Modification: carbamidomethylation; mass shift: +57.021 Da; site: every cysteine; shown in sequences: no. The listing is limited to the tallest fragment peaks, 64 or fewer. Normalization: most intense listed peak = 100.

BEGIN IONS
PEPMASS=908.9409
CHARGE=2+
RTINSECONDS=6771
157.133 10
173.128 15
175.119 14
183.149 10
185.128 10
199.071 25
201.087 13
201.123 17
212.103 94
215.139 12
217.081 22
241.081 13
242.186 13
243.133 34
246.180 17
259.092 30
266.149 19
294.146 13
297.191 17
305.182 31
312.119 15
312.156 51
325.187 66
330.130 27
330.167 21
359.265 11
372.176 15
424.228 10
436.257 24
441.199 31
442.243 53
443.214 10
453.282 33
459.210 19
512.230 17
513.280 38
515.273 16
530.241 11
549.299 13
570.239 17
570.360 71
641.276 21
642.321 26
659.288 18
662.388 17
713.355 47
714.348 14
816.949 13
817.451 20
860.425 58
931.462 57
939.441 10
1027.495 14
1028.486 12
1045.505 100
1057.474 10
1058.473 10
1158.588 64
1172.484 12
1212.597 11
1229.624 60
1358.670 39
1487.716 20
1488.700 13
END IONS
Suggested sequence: ESLEEALNAFAEAHGTK
Estimated probability: 0.99
Modifications: none
Formula: C78H121N21O29
Calculated mass: 1815.8639 Da
Mass error: +1.8 ppm
Bond coverage: 13 of 16
Protein: Glutamate--tRNA ligase 2 (gltX2, Q5LRH2)
Observed mass: 1815.867 Da
Residues whose order the peaks leave open: E1-S2, G15-K17
What each peak is: 1045.505 y10; 1158.588 y11; 1229.624 y12; 860.425 y8; 931.462 y9; 442.243 y4; 312.156 b3-H2O; 713.355 y7; 1358.670 y13; 513.280 y5; 243.133 internal LE; 441.199 b4-H2O; 305.182 y3; 259.092 internal EE; 330.130 internal EEA; 642.321 y6; 199.071 b2-H2O; 217.081 b2; 330.167 b3; 641.276 b6-H2O; 1487.716 y14; 459.210 b4; 659.288 b6; 201.123 internal SL; 570.239 b5-H2O; 372.176 internal LEE; 312.119 internal EEA-H2O; 173.128 internal SL-CO; 1027.495 y10-H2O; 201.087 internal EA; 241.081 internal EE-H2O; 1028.486 y10-NH3; 215.139 internal LE-CO; 1212.597 y12-NH3; 443.214 internal LEEA; 939.441 b9-H2O; 424.228 y4-H2O; 185.128 internal AL; 157.133 internal AL-CO

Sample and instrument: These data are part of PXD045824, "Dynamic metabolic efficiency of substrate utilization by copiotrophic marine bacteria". The study's record names Alteromonas macleodii and Ruegeria pomeroyi DSS-3. Experimental condition: strain: DSS-3; material: cells; medium: glucose + acetate. Digestion protease: trypsin. Analysis was carried out on Orbitrap Fusion.